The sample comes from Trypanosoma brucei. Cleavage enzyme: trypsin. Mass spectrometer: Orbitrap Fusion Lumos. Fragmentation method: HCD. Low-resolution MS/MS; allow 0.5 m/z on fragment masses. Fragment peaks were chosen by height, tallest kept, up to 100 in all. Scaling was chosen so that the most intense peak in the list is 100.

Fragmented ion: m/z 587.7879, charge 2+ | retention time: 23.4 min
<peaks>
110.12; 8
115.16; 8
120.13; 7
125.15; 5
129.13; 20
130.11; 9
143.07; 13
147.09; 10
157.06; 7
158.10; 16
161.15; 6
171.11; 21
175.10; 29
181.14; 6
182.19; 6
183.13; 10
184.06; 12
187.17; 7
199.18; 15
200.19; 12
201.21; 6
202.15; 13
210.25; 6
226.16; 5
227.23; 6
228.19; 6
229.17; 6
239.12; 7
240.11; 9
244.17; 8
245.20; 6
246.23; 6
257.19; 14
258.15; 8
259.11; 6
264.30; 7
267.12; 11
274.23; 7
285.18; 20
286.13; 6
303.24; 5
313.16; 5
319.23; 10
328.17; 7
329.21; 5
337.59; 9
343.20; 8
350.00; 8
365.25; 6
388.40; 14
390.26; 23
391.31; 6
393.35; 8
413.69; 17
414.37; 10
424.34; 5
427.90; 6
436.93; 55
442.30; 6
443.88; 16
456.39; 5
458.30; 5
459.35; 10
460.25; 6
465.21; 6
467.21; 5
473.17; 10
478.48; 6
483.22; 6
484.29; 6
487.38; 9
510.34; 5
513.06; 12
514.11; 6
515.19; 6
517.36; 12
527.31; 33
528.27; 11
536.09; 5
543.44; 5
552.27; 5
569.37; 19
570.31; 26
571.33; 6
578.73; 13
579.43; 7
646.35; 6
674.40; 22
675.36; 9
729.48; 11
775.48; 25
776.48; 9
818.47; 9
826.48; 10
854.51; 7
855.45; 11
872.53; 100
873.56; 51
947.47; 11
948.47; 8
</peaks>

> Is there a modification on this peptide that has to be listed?
None.

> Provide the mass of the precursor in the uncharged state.
1173.561 Da, where the mass equals 2 times (m/z − 1.00728).

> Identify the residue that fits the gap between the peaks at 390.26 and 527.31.
A difference of 137.05 is observed; it matches histidine (H), residue mass 137.06.

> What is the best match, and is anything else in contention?
* GGSTPTFHAGSR [99%]

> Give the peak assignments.
872.53 y8, 436.93 y8 2+, 873.56 y8 M+1, 527.31 y5, 175.10 y1, 775.48 y7, 390.26 y4, 674.40 y6, 285.18 b4-H2O, 158.10 y1-NH3, 388.40 y7 2+, 578.73 prec-H2O 2+, 202.15 b3, 184.06 b3-H2O, 855.45 y8-NH3, 528.27 y5 M+1, 319.23 y3, 776.48 y7 M+1, 675.36 y6 M+1, 487.38 y9 2+, 115.16 b2, 110.12 imm. H, 244.17 y2-H2O, 120.13 imm. F, 854.51 y8-H2O, 391.31 y4 M+1, 483.22 b6-H2O, 510.34 y5-NH3, 303.24 b4